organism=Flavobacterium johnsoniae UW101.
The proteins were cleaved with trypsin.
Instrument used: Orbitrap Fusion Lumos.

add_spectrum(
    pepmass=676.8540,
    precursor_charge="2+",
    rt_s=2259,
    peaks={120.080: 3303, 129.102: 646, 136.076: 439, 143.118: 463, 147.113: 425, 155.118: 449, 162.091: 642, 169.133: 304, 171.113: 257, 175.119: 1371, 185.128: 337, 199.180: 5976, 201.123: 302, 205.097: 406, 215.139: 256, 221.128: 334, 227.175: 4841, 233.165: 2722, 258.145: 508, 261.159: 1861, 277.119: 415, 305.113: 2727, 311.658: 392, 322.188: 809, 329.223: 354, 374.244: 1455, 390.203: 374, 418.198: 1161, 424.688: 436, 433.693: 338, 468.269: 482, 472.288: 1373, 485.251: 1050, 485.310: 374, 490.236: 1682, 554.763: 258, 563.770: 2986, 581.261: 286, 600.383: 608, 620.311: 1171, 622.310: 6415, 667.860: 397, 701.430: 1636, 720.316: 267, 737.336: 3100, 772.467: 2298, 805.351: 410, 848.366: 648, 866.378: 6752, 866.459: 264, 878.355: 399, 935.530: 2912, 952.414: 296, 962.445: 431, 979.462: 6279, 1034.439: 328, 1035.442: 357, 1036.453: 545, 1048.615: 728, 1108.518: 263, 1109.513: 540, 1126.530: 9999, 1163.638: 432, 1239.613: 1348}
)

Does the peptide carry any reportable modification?
None.

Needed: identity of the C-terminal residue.
Arginine [R].

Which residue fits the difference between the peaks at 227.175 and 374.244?
The observed gap, 147.069, agrees with the residue mass of phenylalanine (F), 147.068.

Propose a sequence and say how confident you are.
ILFLEDHYFR
Probability: 99%
Other contenders: nothing close

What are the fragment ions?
{"120.080": "imm(F)", "136.076": "imm(Y)", "175.119": "y1", "199.180": "a2", "227.175": "b2", "233.165": "internal LF-CO", "261.159": "internal LF", "322.188": "y2", "374.244": "b3", "390.203": "internal FLE", "424.688": "y6-H2O++", "433.693": "y6++", "485.251": "y3", "490.236": "y7++", "554.763": "y8-H2O++", "563.770": "y8++", "620.311": "y9++", "622.310": "y4", "720.316": "y5-NH3", "737.336": "y5", "848.366": "y6-H2O", "866.378": "y6", "962.445": "y7-NH3", "979.462": "y7", "1108.518": "y8-H2O", "1109.513": "y8-NH3", "1126.530": "y8", "1239.613": "y9"}